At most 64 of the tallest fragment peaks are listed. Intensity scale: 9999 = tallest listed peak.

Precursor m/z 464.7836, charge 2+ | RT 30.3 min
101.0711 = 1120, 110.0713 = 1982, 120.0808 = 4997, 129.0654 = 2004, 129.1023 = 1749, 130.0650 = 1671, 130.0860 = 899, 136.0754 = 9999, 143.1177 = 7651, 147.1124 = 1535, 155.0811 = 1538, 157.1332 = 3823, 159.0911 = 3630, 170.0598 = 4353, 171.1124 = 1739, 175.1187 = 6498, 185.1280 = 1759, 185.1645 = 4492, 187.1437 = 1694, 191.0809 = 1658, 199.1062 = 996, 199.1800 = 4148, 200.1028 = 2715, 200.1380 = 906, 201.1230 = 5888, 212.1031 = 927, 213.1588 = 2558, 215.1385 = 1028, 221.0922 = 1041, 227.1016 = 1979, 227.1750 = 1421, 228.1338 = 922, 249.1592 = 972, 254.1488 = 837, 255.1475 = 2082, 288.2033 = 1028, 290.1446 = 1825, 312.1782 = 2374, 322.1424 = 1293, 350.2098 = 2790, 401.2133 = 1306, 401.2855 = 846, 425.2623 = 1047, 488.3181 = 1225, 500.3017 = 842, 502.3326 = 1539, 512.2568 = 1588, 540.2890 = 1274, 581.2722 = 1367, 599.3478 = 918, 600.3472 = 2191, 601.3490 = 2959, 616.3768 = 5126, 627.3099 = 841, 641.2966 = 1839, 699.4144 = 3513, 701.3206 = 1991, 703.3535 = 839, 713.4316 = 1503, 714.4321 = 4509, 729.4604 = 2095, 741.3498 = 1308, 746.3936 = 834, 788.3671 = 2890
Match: AGALNTLLR (confident, 99%)
Modifications: none
Chemical formula: C40H73N13O12
Theoretical neutral mass: 927.5502 Da
Matched intensity: 16%
Order taken from the database: A1-G2
Fragment annotation: 101.0711 a2+; 129.0654 b2+; 175.1187 y1+; 200.1028 b3+; 288.2033 y2+; 401.2855 y3+; 502.3326 y4+; 599.3478 y5-NH3+; 616.3768 y5+; 729.4604 y6+

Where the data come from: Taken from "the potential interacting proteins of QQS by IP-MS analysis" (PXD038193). The sample was obtained from Arabidopsis thaliana. Recorded for this sample: material: anthers; time: flower stage 12-15; genotype: wild type; extract: anti-FLAG immunoprecipitation. The peptides come from proteins digested with trypsin. Mass spectrometer LTQ, fragmentation HCD.